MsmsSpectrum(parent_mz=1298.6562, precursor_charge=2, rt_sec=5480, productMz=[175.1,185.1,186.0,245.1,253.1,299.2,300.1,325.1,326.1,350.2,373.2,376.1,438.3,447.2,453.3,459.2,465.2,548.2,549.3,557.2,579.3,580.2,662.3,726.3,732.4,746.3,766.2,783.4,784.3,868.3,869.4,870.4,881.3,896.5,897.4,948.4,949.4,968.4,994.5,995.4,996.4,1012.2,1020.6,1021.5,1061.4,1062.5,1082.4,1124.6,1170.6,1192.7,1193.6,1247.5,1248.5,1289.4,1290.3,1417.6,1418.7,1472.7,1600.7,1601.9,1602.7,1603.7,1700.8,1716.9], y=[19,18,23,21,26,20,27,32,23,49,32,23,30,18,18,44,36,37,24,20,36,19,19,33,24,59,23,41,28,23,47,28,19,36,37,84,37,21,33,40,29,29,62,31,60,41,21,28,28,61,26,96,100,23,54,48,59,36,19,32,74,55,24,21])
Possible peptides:
#1 AIN[+0.9840]EQPLNLGQGIWLSDSAEGNLR | more likely than not
#2 AINEQ[+0.9840]PLNLGQGIWLSDSAEGNLR | less likely
Observed mass: 2595.298 Da
Marked peaks (first sequence):
mz,ion
175.1,y1+
459.2,y4+
746.3,y7+
948.4,y9+
1061.4,y10+
1247.5,y11+
1417.6,y13+
1602.7,y15+
1020.6,y19++
185.1,b2+
300.1,b3+
557.2,b5+
881.3,b8+
994.5,b9+
1289.4,parent-H2O++
949.4,y9+ 13C
1062.5,y10+ 13C
1603.7,y15+ 13C

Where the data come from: Protease for the digest: trypsin. These are HCD spectra acquired on Orbitrap Fusion. Expect fragment mass errors of up to 0.5 m/z.